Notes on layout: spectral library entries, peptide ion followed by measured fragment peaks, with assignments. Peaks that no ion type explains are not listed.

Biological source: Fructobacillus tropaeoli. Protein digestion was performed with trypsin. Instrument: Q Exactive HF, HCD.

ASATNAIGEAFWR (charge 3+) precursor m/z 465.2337
60.045 2 imm S
74.061 4 imm T
84.045 6 imm E-H2O
86.097 100 imm L/I
87.056 5 imm N
102.055 6 imm E
120.081 12 imm F
131.081 4 a2
141.065 4 b2-H2O
143.118 2 internal IG-CO
158.093 3 y1-NH3
159.076 7 b2
159.092 3 imm W
171.113 2 internal IG
173.093 2 internal AT
175.120 7 y1
186.088 2 internal NA
187.071 5 internal GE
201.087 2 internal EA
212.103 2 b3-H2O
216.098 2 internal TN
258.109 2 internal GEA
287.135 4 internal ATN
313.151 2 b4-H2O
344.171 4 y2-NH3
358.172 2 internal ATNA
361.198 6 y2
427.191 5 b5-H2O
445.202 3 b5
498.234 3 b6-H2O
499.222 2 b6-NH3
508.263 5 y3
516.243 4 b6
579.304 7 y4
765.367 7 y6
Assignment confidence: 0.99

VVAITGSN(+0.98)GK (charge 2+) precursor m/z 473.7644
72.081 100 imm V
84.081 13 imm K-NH3
86.097 41 imm L/I
129.102 11 y1-H2O
147.112 7 y1
171.149 74 a2
199.144 36 b2
204.134 18 y2
270.181 18 b3
319.162 10 y3
406.194 4 y4
463.215 10 y5
564.260 18 y6
677.348 5 y7
748.374 8 y8
Assignment confidence: 0.99

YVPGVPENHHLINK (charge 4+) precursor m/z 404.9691
70.066 100 imm P
72.081 89 imm V
74.061 9 y1++
84.045 6 imm E-H2O
84.081 33 imm K-NH3
86.097 87 imm L/I
87.056 5 imm N
101.108 3 imm K
102.055 5 imm E
110.072 22 imm H
127.087 6 internal PG-CO
129.102 54 y1-H2O
130.086 25 y1-NH3
136.076 90 imm Y
147.113 40 y1
155.081 50 internal PG
157.097 5 internal GV
199.108 4 internal PE-CO
209.093 3 internal PE-H2O
227.101 6 internal PE
235.144 55 a2
244.131 5 y2-NH3
244.163 5 y4++
251.149 5 internal HL
254.150 13 internal VPG
261.156 16 y2
263.138 9 b2
351.202 3 internal PGVP
374.241 5 y3
417.213 3 b4
551.297 5 y9++
595.321 3 b6-H2O
615.267 3 internal PENHH
624.381 3 y5
728.348 3 internal PENHHL
Assignment confidence: 0.99